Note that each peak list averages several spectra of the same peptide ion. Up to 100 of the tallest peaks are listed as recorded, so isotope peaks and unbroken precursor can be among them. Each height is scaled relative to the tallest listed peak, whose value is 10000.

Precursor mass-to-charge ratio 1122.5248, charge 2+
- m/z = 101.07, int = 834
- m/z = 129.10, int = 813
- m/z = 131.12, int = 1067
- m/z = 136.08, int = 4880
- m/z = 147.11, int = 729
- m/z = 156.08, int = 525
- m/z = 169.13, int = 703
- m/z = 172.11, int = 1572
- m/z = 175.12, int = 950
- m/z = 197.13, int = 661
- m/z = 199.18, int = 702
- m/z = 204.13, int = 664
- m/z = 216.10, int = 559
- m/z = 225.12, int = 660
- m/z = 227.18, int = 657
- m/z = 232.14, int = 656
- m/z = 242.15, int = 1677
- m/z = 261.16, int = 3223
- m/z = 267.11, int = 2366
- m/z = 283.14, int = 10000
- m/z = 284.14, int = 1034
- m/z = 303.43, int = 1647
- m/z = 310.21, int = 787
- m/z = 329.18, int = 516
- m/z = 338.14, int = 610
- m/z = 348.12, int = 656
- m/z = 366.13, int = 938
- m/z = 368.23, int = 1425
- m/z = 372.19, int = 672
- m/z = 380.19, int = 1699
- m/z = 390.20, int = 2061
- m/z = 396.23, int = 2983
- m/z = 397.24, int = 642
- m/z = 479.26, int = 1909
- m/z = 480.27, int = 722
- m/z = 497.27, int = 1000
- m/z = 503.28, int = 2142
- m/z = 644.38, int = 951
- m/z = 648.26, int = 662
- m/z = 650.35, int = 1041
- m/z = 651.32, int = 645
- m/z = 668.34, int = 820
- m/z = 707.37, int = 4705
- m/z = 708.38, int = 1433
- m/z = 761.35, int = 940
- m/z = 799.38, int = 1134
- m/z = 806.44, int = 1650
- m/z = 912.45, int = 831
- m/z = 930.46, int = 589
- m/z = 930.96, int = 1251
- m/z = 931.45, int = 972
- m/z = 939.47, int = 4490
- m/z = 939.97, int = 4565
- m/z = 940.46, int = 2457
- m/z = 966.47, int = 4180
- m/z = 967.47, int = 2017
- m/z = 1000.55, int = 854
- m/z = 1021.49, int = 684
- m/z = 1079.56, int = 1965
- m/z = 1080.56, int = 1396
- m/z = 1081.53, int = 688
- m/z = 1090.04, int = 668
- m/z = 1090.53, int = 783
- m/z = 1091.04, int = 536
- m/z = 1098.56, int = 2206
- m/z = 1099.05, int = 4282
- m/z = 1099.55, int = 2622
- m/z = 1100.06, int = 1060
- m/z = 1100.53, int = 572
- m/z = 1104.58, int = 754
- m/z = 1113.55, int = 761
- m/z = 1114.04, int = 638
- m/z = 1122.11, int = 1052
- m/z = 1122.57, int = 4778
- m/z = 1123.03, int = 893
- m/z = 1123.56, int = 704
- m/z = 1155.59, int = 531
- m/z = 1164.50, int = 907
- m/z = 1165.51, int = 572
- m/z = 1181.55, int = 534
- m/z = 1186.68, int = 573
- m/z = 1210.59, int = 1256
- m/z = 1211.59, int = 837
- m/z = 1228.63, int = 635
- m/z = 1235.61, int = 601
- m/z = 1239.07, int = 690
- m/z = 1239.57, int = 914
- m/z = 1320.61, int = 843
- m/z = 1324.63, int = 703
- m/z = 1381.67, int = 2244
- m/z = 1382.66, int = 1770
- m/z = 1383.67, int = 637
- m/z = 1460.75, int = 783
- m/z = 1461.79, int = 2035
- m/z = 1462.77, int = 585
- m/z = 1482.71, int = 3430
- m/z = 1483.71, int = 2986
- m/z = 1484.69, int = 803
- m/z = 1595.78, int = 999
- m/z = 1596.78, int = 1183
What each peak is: 283.14 int. PGQ; 136.08 Y immonium; 707.37 y7; 939.97 y18++ isotope; 939.47 y18++; 966.47 y9; 1482.71 y14; 261.16 y3; 1483.71 y14 isotope; 396.23 int. PGQI; 940.46 y18++ 2nd isotope; 1381.67 y13; 503.28 y5; 390.20 y4; 967.47 y9 isotope; 1079.56 y10; 1382.66 y13 isotope; 806.44 y8; 708.38 y7 isotope; 1080.56 y10 isotope; 1210.59 y11; 930.96 y18-NH3++; 1596.78 y15 isotope; 650.35 y6; 284.14 int. PGQ isotope; 497.27 int. PGQIT; 1595.78 y15; 931.45 y18-NH3++ isotope; 1211.59 y11 isotope; 101.07 Q immonium; 129.10 y1-H2O; 1484.69 y14 2nd isotope; 147.11 y1; 1324.63 y12; 372.19 y4-H2O; 204.13 y2; 1383.67 y13 2nd isotope; 930.46 y18-H2O++
Suggested sequence: SSY(+28.99)PGQITGNMIC(+57.02)VGFLEGGK [99%]
Modified residues: nitrosylation on Y3 and carbamidomethylation on C13; Chemical formula: C96H150N26O32S2; Calculated mass: 2243.0351 Da; Share of listed intensity explained: 55%

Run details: Species sampled: Escherichia coli. Spectra were acquired by HCD fragmentation.